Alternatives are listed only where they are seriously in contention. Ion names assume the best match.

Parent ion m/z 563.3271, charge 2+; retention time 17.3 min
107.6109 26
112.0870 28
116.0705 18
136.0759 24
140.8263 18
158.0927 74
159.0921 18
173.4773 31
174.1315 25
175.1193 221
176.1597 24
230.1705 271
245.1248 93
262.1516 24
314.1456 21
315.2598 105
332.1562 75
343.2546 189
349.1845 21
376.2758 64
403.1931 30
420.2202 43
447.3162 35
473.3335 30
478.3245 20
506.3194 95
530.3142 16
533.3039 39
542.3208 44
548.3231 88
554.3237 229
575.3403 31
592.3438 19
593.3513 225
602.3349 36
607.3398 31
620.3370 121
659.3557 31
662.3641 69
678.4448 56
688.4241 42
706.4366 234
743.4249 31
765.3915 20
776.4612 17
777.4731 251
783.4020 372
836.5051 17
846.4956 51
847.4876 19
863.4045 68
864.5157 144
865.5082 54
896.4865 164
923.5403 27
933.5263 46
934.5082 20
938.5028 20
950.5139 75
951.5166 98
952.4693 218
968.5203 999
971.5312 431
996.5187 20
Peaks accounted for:
m/z 175.12: y(1) +R
m/z 262.15: y(2) +S
m/z 349.18: y(3) +S
m/z 420.22: y(4) +A
m/z 533.30: y(5) +I
m/z 620.34: y(6) +S
m/z 783.40: y(7) +Y
m/z 343.25: b(1) +[+229.1629]-L
m/z 506.32: b(2) +Y
m/z 593.35: b(3) +S
m/z 706.44: b(4) +I
m/z 777.47: b(5) +A
m/z 158.09: y(1)-NH3
m/z 245.12: y(2)-NH3
m/z 332.16: y(3)-NH3
m/z 403.19: y(4)-NH3
m/z 765.39: y(7)-H2O
m/z 575.34: b(3)-H2O
m/z 688.42: b(4)-H2O
m/z 846.50: b(6)-H2O
m/z 933.53: b(7)-H2O
m/z 315.26: a(1)
m/z 478.32: a(2)
m/z 678.44: a(4)
m/z 554.32: prec-H2O(2+)
m/z 112.09: Imm-R-NH3
m/z 136.08: Imm-Y
m/z 230.17: whole tag
Candidate sequences:
- [+229.1629]-LYSIASSR (99%)
Mods: a TMT 6/10/11-plex tag on the N-terminus | Molecular formula: C47[13C]4H85N12[15N]O15 | Matched intensity: 50% | Cleavages seen: 7 of 7 | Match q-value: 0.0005 | Observed mass: 1124.640 Da

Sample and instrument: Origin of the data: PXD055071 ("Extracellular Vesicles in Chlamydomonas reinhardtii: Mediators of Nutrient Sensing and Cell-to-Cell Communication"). Sample from Chlamydomonas reinhardtii. Experimental condition: material: extracellular vesicles from culture medium. Digestion enzyme: trypsin. MS2 spectra: HCD, acquired on Orbitrap Fusion.